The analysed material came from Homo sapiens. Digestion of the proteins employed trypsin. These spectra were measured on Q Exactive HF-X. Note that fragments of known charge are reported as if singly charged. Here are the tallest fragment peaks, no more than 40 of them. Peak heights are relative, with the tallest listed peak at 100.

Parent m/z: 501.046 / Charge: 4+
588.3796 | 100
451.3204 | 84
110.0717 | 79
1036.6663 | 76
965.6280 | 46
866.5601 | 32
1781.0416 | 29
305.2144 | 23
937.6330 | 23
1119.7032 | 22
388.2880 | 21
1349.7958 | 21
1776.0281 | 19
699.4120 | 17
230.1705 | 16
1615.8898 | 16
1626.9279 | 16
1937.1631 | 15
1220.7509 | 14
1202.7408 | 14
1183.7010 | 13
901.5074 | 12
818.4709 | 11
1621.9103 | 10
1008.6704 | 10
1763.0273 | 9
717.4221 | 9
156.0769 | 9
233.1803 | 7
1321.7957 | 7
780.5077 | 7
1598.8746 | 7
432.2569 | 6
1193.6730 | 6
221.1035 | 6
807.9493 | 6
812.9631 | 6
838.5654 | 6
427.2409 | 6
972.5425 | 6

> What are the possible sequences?
1. (tmtpro)-K(tmtpro)EVAM(ox)TEHK(tmtpro) (99%)

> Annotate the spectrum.
588.3796 is y2+, 451.3204 is y1+, 110.0717 is Imm-H, 1036.6663 is b4+, 965.6280 is b3+, 866.5601 is b2+, 305.2144 is intact tag, 937.6330 is a3+, 1119.7032 is b5-CH4SO+, 1349.7958 is b7-CH4SO+, 699.4120 is y3-H2O+, 1220.7509 is b6-CH4SO+, 1183.7010 is b5+, 901.5074 is y5-CH4SO+, 818.4709 is y4+, 1008.6704 is a4+, 717.4221 is y3+, 838.5654 is a2+, 972.5425 is y6-CH4SO+

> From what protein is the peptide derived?
Sodium/potassium-transporting ATPase subunit alpha-3 (ATP1A3, P13637), residues 27 to 35.

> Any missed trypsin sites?
Uncut after K1; total 1.

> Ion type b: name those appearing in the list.
b2, b3, b4 and b5.

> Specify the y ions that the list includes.
y1, y2, y3 and y4.